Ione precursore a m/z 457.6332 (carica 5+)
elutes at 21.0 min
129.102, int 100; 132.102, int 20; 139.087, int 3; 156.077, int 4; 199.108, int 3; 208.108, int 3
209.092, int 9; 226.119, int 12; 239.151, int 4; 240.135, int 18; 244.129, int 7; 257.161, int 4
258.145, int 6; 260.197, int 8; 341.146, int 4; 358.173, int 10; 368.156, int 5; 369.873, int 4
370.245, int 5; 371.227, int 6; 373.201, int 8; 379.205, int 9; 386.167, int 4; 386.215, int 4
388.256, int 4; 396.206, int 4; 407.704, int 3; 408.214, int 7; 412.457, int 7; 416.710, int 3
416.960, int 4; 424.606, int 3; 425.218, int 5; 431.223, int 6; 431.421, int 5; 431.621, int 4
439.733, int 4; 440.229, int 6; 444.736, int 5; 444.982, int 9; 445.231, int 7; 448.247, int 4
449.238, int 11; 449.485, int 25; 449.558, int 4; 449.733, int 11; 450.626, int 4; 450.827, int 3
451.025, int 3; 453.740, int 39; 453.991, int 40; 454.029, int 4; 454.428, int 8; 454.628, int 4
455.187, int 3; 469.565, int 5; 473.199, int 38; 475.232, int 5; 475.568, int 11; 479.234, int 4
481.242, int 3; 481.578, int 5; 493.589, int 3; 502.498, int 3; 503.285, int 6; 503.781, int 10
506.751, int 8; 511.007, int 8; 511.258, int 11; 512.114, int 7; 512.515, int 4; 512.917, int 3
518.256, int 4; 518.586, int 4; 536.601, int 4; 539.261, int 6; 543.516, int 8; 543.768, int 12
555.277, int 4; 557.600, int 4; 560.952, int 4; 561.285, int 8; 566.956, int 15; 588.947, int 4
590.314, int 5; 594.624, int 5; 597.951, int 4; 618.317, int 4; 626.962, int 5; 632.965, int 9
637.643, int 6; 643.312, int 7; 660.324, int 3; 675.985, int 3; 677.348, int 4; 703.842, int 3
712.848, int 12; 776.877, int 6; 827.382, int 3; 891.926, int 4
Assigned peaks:
  132.10 y1
  260.20 y2
  388.26 y3
  503.29 y4
  590.31 y5
  677.35 y6
  566.96 y14 3+
  244.13 b2
  358.17 b3
  473.20 b4
  440.23 b7 2+
  493.59 b12 3+
  536.60 b13 3+
  594.62 b15 3+
  632.97 b16 3+
  370.25 y3-H2O
  371.23 y3-NH3
  660.32 y6-NH3
  226.12 b2-H2O
  341.15 b3-NH3
  455.19 b4-H2O
  431.22 b7-H2O 2+
  454.03 p-H2O 5+
Suggested sequence: DKNDIRHDRAEKESSDQKL - confident, 99%
PTMs: none | Explained intensity: 23% | Backbone bonds with an ion: 12 of 18 | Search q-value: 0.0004 | Protein match: Uncharacterized protein LOC113496134 (LOC113496134, A0A7E5VRY9) | Location: 911-929 | Order not shown by the fragments: D1-K2, R6-H7, D8-K12

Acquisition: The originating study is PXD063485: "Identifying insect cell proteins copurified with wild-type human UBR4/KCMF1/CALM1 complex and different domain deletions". The material is from Trichoplusia ni. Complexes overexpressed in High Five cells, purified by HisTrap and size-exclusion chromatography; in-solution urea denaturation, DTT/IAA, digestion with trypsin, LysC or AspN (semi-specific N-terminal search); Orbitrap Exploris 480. Sample details: strain: High Five cells; material: purified recombinant human UBR4/KCMF1/CALM1 complex with copurified insect proteins; extract: HisTrap affinity and size-exclusion purification. Peptides were produced with Asp-N as the protease. Mass spectrometer Orbitrap Exploris 480, fragmentation HCD.